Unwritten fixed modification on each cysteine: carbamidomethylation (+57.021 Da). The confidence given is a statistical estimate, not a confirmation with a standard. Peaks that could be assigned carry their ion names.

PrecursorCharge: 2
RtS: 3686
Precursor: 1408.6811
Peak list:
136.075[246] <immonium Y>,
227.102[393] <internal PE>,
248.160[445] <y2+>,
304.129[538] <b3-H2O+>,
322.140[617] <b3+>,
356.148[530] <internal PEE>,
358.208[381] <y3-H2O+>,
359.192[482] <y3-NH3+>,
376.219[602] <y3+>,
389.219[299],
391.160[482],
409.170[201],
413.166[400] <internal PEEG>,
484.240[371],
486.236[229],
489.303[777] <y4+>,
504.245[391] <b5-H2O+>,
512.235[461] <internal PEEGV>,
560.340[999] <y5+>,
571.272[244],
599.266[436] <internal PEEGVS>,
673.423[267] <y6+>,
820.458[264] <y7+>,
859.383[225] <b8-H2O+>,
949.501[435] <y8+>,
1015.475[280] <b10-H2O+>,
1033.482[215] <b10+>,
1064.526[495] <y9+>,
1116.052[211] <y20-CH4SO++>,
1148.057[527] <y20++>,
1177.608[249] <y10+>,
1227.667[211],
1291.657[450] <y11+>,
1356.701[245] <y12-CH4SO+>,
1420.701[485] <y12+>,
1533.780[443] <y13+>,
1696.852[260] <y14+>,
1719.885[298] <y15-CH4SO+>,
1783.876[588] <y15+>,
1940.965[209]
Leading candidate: YGTISPEEGVSYLENLDEM[Oxidation]IALQTK - high
Modifications: oxidation on M19 | Elemental formula: C123H194N28O45S | From protein: Secretogranin-3 (SCG3, Q8WXD2) | Position in protein: 316-340 | Neutral mass: 2815.348 Da

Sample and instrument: The biological source of the sample is Homo sapiens. Proteins were cut into peptides with trypsin. Ions fragmented via HCD.